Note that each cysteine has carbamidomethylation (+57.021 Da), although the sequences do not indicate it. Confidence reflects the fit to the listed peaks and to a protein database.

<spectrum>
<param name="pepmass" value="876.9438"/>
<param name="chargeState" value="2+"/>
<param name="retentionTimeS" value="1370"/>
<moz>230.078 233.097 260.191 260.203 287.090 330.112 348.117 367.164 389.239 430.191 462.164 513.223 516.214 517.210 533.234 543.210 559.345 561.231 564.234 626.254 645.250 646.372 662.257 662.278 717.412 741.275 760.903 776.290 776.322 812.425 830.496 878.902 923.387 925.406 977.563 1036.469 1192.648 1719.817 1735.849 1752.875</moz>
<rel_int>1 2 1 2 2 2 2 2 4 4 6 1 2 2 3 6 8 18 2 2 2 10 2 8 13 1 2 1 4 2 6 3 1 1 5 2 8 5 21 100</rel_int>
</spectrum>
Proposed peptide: MTDNVTNFLASGIEIK, 99%
Theoretical neutral mass: 1751.8764 Da
Precursor mass error: -1.9 ppm
Backbone bonds with an ion: 11 of 15
Organism: Akkermansia muciniphila
Observed mass: 1751.873 Da
Fragment ions:
| m/z | ion |
|---|---|
| 233.097 | b2 |
| 330.112 | b3-H2O |
| 348.117 | b3 |
| 389.239 | y3 |
| 430.191 | int. TDNV |
| 462.164 | b4 |
| 533.234 | a5 |
| 559.345 | y5 |
| 561.231 | b5 |
| 645.250 | b6-NH3 |
| 646.372 | y6 |
| 662.278 | b6 |
| 717.412 | y7 |
| 760.903 | y14^2+ |
| 776.322 | b7 |
| 830.496 | y8 |
| 923.387 | b8 |
| 977.563 | y9 |
| 1036.469 | b9 |
| 1192.648 | y11 |
| 1752.875 | prec |

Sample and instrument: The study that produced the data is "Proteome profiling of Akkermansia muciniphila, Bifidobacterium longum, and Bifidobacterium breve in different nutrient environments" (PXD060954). Material from Akkermansia muciniphila ATCC BAA-835 was analysed. Recorded for this sample: strain: ATCC BAA-835; treatment: monoculture; medium: BHI base medium; material: cell pellet; time: 24 h. Protease for the digest: trypsin. Tandem mass spectra were obtained on timsTOF Pro.